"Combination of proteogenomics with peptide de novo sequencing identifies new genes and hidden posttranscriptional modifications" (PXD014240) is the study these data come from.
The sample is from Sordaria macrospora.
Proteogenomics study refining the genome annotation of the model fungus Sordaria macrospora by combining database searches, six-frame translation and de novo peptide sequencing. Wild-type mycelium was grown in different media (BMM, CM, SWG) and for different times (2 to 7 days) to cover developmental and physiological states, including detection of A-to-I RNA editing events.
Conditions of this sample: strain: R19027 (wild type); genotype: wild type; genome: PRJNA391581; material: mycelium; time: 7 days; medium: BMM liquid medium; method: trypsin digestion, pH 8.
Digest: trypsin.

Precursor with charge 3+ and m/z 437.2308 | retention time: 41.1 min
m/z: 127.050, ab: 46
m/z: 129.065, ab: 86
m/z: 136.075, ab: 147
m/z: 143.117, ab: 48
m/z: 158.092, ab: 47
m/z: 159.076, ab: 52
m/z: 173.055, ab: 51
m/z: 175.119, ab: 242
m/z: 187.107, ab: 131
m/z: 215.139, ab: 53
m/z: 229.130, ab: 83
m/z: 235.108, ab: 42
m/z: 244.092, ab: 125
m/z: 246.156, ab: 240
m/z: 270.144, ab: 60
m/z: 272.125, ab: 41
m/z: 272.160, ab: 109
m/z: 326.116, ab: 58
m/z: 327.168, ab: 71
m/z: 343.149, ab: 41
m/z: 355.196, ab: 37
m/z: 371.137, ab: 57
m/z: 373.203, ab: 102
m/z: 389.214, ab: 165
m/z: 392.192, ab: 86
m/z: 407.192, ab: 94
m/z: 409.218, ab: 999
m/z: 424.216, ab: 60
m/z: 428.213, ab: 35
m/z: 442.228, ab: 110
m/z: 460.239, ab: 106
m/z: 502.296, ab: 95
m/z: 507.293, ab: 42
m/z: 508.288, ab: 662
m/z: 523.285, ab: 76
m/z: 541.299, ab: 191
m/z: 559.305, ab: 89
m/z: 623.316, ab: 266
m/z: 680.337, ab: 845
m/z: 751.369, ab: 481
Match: TGITSVAGDVYAR - almost certain
PTMs: none | Chemical formula: C56H92N16O20 | Monoisotopic mass: 1308.6674 Da | Matched intensity: 85% | Bonds covered: 11 of 12 | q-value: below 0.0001 | Source protein: Uncharacterized protein (SMACR_07603, A0A8S8ZY62) | Organism: Sordaria macrospora | Order not shown by the fragments: T1-G2
Identified fragments:
129.07,internal AG
136.08,Imm-Y
158.09,y1-NH3
159.08,b2
173.06,internal GD
175.12,y1
187.11,internal SV
215.14,internal IT
229.13,y2-NH3
235.11,internal YA
244.09,internal AGD
246.16,y2
272.13,internal GDV
272.16,b3
355.20,b4-H2O
373.20,b4
392.19,y3-NH3
409.22,y3
442.23,b5-H2O
460.24,b5
508.29,y4
541.30,b6-H2O
559.31,b6
623.32,y5
680.34,y6
751.37,y7